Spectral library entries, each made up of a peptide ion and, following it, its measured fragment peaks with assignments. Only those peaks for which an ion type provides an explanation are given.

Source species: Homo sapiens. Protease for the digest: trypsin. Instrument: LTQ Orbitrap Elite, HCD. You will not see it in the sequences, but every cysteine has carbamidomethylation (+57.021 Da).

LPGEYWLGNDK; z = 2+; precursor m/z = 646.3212
• 127.086 — 85 "internal PG-CO"
• 129.102 — 328 "y1-H2O"
• 130.086 — 123 "y1-NH3"
• 136.075 — 345 "immonium Y"
• 147.113 — 173 "y1"
• 155.081 — 235 "internal PG"
• 159.092 — 448 "immonium W"
• 183.150 — 227 "a2"
• 211.144 — 92 "b2"
• 262.139 — 126 "y2"
• 284.124 — 387 "internal PGE"
• 369.211 — 55 "a4"
• 376.184 — 96 "y3"
• 397.208 — 89 "b4"
• 433.203 — 522 "y4"
• 447.185 — 163 "internal PGEY"
• 546.290 — 348 "y5"
• 589.778 — 1000 "y10++"
• 633.264 — 103 "internal PGEYW"
• 718.354 — 90 "a6"
• 732.367 — 448 "y6"
• 746.353 — 130 "b6"
• 895.427 — 424 "y7"
• 1024.467 — 156 "y8"
• 1064.482 — 86 "y9-NH3"
• 1081.494 — 897 "y9"
• 1178.563 — 217 "y10"
Match probability: 0.99

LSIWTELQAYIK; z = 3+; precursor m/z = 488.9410
• 129.102 — 331 "y1-H2O"
• 130.086 — 364 "y1-NH3"
• 136.075 — 410 "immonium Y"
• 147.113 — 669 "y1"
• 159.091 — 980 "immonium W"
• 173.127 — 424 "a2"
• 201.124 — 251 "b2"
• 207.112 — 250 "internal AY-CO"
• 231.095 — 200 "internal TE"
• 235.107 — 236 "internal AY"
• 242.150 — 238 "internal LQ"
• 260.195 — 414 "y2"
• 288.134 — 161 "internal WT"
• 296.196 — 363 "b3-H2O"
• 363.166 — 364 "internal QAY"
• 423.257 — 406 "y3"
• 494.298 — 841 "y4"
• 605.326 — 617 "y5-NH3"
• 622.354 — 1000 "y5"
• 712.364 — 189 "b6-H2O"
• 735.437 — 504 "y6"
• 864.489 — 186 "y7"
• 965.543 — 192 "y8"
Match probability: 0.99

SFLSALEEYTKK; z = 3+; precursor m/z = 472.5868
• 120.081 — 339 "immonium F"
• 129.102 — 411 "y1-H2O"
• 131.081 — 113 "internal SA-CO"
• 136.075 — 123 "immonium Y"
• 147.113 — 53 "y1"
• 159.076 — 95 "internal SA"
• 173.128 — 112 "internal LS-CO"
• 183.112 — 118 "internal LS-H2O"
• 201.122 — 87 "internal LS"
• 207.113 — 1000 "a2"
• 230.150 — 50 "internal TK"
• 235.108 — 195 "b2"
• 275.206 — 66 "y2"
• 326.173 — 66 "y5-NH3++"
• 376.255 — 74 "y3"
• 390.199 — 54 "y6-H2O++"
• 455.748 — 49 "y7++"
• 491.261 — 62 "y8++"
• 534.780 — 89 "y9++"
• 539.315 — 83 "y4"
• 668.361 — 179 "y5"
• 779.392 — 51 "y6-H2O"
• 797.404 — 296 "y6"
• 910.499 — 197 "y7"
• 981.523 — 103 "y8"
• 1068.556 — 132 "y9"
Match probability: 0.99

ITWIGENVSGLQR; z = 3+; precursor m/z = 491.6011
• 159.076 — 32 "internal GE-CO"
• 159.091 — 265 "immonium W"
• 175.118 — 103 "y1"
• 187.069 — 34 "internal GE"
• 187.144 — 88 "a2"
• 215.139 — 70 "b2"
• 260.139 — 45 "internal TW-CO"
• 272.176 — 125 "internal WI-CO"
• 280.663 — 44 "y5++"
• 286.150 — 58 "y2-NH3"
• 288.132 — 72 "internal TW"
• 300.167 — 40 "internal WI"
• 301.113 — 64 "internal GEN"
• 303.176 — 80 "y2"
• 383.208 — 127 "b3-H2O"
• 401.214 — 66 "b3"
• 414.198 — 48 "internal IGEN"
• 416.260 — 57 "y3"
• 458.236 — 30 "internal TWIG"
• 473.282 — 379 "y4"
• 514.298 — 44 "b4"
• 560.314 — 1000 "y5"
• 571.321 — 29 "b5"
• 659.379 — 62 "y6"
• 682.350 — 26 "b6-H2O"
• 700.358 — 39 "b6"
• 773.413 — 33 "y7"
• 796.397 — 35 "b7-H2O"
• 814.408 — 31 "b7"
• 942.468 — 43 "y9-NH3"
• 959.485 — 94 "y9"
• 1072.578 — 29 "y10"
Match probability: 0.99

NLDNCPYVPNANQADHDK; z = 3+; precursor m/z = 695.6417
• 133.043 — 99 "immonium C(cam)"
• 136.076 — 172 "immonium Y"
• 200.139 — 472 "a2"
• 211.108 — 49 "b2-NH3"
• 212.103 — 113 "internal PN"
• 228.134 — 172 "b2"
• 230.077 — 47 "internal DN"
• 233.128 — 173 "internal PY-CO"
• 261.123 — 301 "internal PY"
• 275.080 — 51 "internal NC"
• 343.161 — 62 "b3"
• 360.191 — 134 "internal PYV"
• 390.107 — 118 "internal DNC"
• 399.193 — 91 "y3"
• 421.154 — 101 "internal CPY"
• 474.233 — 53 "internal YVPN"
• 514.227 — 52 "y4"
• 520.222 — 51 "internal CPYV"
• 546.741 — 93 "y10-NH3++"
• 555.252 — 272 "y10++"
• 585.260 — 87 "y5"
• 600.209 — 59 "b5-NH3"
• 617.233 — 177 "b5"
• 714.293 — 53 "b6"
• 734.846 — 68 "y13++"
• 827.363 — 92 "y7"
• 877.340 — 48 "b7"
• 898.398 — 109 "y8"
• 1012.448 — 104 "y9"
• 1091.488 — 79 "y10-H2O"
• 1092.472 — 164 "y10-NH3"
• 1109.497 — 1000 "y10"
• 1208.565 — 75 "y11"
• 1468.681 — 76 "y13"
Match probability: 0.99

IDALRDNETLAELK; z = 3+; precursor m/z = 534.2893
• 129.102 — 501 "y1-H2O"
• 130.086 — 393 "y1-NH3"
• 147.112 — 662 "y1"
• 201.087 — 129 "internal AE"
• 201.123 — 256 "a2"
• 229.118 — 370 "b2"
• 260.198 — 527 "y2"
• 371.227 — 166 "y3-H2O"
• 389.237 — 202 "y3"
• 460.276 — 307 "y4"
• 506.243 — 145 "b9-NH3++"
• 573.360 — 216 "y5"
• 594.808 — 164 "y10++"
• 651.362 — 142 "y11++"
• 674.412 — 129 "y6"
• 686.877 — 623 "y12++"
• 735.872 — 176 "y13-NH3++"
• 744.389 — 1000 "y13++"
• 1341.669 — 148 "b12"
Match probability: 0.99